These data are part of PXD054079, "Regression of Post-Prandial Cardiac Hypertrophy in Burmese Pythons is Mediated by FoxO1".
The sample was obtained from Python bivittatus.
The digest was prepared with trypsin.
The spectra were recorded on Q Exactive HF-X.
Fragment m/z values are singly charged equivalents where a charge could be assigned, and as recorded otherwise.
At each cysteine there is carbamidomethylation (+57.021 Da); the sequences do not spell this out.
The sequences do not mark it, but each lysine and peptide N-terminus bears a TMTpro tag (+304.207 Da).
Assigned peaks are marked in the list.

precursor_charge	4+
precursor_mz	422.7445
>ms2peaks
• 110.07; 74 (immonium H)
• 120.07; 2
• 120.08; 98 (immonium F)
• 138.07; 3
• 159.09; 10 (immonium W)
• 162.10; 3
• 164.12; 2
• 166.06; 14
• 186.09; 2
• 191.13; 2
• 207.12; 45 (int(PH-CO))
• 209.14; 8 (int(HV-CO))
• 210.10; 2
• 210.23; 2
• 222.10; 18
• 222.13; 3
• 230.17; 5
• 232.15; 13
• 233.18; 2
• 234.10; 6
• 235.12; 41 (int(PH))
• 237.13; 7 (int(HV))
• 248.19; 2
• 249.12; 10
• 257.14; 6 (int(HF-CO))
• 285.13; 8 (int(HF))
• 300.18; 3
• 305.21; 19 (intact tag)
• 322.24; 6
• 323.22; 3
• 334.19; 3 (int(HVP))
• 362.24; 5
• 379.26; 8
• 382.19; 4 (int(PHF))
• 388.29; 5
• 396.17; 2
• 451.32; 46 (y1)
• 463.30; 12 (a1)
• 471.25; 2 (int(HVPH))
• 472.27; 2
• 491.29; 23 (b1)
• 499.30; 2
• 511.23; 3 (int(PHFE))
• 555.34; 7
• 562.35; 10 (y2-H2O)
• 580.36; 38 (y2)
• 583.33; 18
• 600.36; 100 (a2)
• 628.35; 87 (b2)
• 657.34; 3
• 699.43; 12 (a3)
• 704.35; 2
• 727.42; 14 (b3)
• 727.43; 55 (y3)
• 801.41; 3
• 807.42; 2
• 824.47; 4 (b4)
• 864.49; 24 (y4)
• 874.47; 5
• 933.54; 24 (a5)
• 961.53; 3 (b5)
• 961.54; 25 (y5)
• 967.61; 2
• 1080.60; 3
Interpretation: WHVPHFEK
Probability: 99%
Mods: only the fixed ones | Elemental formula: C69[13C]14H120N16[15N]4O17 | Theoretical neutral mass: 1686.9491 Da | Precursor error: -0.1 ppm | Matched intensity: 82% | Bonds covered: 7 of 7 | Measured neutral mass: 1686.949 Da | Order taken from the database: none